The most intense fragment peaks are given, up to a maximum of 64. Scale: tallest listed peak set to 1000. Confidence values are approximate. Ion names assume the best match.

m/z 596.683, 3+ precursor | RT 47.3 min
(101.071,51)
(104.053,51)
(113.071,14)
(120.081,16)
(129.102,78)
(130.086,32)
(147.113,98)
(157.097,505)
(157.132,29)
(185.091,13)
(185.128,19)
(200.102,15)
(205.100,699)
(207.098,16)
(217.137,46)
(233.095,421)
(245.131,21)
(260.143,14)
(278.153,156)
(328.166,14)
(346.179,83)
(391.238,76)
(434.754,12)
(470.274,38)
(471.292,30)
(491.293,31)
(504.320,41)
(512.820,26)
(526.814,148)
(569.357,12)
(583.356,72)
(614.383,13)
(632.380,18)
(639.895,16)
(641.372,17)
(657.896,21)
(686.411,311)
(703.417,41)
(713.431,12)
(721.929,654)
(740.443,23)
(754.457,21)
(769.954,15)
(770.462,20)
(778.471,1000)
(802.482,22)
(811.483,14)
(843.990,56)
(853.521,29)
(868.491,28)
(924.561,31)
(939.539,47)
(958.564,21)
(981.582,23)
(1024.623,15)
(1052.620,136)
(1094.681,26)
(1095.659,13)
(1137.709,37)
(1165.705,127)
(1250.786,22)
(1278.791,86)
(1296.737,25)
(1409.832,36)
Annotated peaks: {"immonium Q": 101.071, "immonium M": 104.053, "y(1)-H2O": 129.102, "y(1)-NH3": 130.086, "y(1)": 147.113, "int(GV)": 157.097, "int(LA-CO)": 157.132, "int(LA)": 185.128, "int(AQ)": 200.102, "a(2)": 205.100, "int(ML-CO)": 217.137, "b(2)": 233.095, "int(ML)": 245.131, "y(2)-H2O": 260.143, "y(2)": 278.153, "b(3)-H2O": 328.166, "b(3)": 346.179, "y(3)": 391.238, "y(4)": 504.320, "y(11)²⁺": 614.383, "y(5)": 632.380, "y(12)²⁺": 657.896, "y(13)²⁺": 686.411, "y(6)": 703.417, "y(14)²⁺": 721.929, "y(15)-NH3²⁺": 769.954, "y(15)-NH3²⁺ M+1": 770.462, "y(15)²⁺": 778.471, "y(7)": 802.482, "y(16)²⁺": 843.990}
Putative IDs:
* TMLAGSLRGVVAQLLMK	0.50
* TMLAGSIRGVVAQLLMK	0.50
These differ only by I and L, which have the same mass.
Observed mass: 1787.027 Da

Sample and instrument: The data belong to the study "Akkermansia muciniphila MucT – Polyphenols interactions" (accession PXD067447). Taxon: Akkermansia muciniphila ATCC BAA-835. Proteins were cut into peptides with trypsin. MS/MS on Orbitrap Exploris 480, fragmentation by HCD.